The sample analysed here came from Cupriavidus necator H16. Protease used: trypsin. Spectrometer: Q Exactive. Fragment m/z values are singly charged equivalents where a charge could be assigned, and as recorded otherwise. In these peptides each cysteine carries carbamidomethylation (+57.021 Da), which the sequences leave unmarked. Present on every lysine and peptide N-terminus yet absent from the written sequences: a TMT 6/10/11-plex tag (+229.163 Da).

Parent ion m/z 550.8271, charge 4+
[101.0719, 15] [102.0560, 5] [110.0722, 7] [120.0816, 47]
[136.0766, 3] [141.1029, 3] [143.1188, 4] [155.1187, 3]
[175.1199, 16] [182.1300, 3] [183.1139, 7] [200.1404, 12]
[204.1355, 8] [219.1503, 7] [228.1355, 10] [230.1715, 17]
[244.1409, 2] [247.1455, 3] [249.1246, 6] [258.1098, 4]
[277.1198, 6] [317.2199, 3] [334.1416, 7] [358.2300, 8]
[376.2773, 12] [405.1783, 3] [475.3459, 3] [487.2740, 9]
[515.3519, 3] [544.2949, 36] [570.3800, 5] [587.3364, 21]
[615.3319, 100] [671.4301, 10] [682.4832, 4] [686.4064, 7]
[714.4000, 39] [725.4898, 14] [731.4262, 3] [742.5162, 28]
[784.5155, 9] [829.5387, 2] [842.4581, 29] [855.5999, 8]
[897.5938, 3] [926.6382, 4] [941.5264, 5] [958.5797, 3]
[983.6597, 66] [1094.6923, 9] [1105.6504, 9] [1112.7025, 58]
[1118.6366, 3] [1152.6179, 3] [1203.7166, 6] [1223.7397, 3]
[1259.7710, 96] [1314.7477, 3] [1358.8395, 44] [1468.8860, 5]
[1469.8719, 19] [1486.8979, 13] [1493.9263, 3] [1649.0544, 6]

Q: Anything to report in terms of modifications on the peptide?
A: No, none.

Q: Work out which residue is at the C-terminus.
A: R = arginine.

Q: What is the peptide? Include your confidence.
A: QEGAVQVFEGALPIKR (secure)

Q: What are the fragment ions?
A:
m/z 615.3319: b4
m/z 1259.7710: y9
m/z 983.6597: y7
m/z 1112.7025: y8
m/z 120.0816: immonium F
m/z 1358.8395: y10
m/z 714.4000: b5
m/z 544.2949: b3
m/z 842.4581: b6
m/z 742.5162: y4
m/z 587.3364: a4
m/z 1469.8719: y11-NH3
m/z 230.1715: tag ion
m/z 175.1199: y1
m/z 101.0719: immonium Q
m/z 725.4898: y4-NH3
m/z 1486.8979: y11
m/z 200.1404: int(VQ-CO)
m/z 228.1355: int(VQ)
m/z 1094.6923: y8-H2O
m/z 487.2740: b2
m/z 358.2300: b1
m/z 855.5999: y5
m/z 334.1416: int(FEG)
m/z 219.1503: int(VF-CO)
m/z 686.4064: a5
m/z 277.1198: int(FE)
m/z 249.1246: int(FE-CO)
m/z 1468.8860: y11-H2O
m/z 941.5264: b7
m/z 102.0560: immonium E
m/z 258.1098: int(EGA)
m/z 926.6382: y6
m/z 247.1455: int(VF)
m/z 405.1783: int(FEGA)
m/z 515.3519: y2-NH3

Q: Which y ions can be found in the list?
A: y1, y4, y5, y6, y7, y8, y9, y10 and y11.

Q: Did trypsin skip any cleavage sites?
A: 1, on the C-terminal side of K15.